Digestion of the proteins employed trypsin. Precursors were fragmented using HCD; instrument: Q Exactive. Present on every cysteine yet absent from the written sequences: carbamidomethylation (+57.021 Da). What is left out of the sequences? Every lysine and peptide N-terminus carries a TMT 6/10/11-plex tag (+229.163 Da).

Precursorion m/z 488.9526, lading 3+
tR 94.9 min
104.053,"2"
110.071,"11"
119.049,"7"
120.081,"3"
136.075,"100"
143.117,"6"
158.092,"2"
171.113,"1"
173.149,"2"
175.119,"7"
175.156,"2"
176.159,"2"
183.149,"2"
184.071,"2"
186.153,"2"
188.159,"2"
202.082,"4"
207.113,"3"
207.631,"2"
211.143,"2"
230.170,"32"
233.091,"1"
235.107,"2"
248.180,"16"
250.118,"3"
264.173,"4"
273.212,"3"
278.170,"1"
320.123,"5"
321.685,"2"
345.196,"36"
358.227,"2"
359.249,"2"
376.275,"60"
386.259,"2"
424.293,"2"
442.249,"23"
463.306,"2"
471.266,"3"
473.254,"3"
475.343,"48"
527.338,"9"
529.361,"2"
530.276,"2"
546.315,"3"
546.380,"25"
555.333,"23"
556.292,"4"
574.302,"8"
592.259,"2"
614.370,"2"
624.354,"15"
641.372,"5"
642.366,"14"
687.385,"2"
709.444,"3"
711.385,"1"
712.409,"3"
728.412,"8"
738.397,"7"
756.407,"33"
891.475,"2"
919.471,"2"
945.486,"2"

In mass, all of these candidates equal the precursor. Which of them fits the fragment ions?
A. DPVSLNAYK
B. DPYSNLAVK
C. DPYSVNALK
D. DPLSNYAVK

Result: D, DPLSNYAVK.

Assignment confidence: very high
Marked peaks: 136.075 [immonium Y], 143.117 [AV-CO internal], 171.113 [AV internal], 183.149 [PL-CO internal], 184.071 [SN-H2O internal], 202.082 [SN internal], 207.113 [YA-CO internal], 211.143 [PL internal], 230.170 [intact tag], 235.107 [YA internal], 345.196 [b_1], 359.249 [y_1-NH3], 376.275 [y_1], 442.249 [b_2], 475.343 [y_2], 527.338 [a_3], 546.380 [y_3], 555.333 [b_3], 614.370 [a_4], 624.354 [b_4-H2O], 642.366 [b_4], 709.444 [y_4], 728.412 [a_5], 738.397 [b_5-H2O], 756.407 [b_5], 891.475 [a_6], 919.471 [b_6]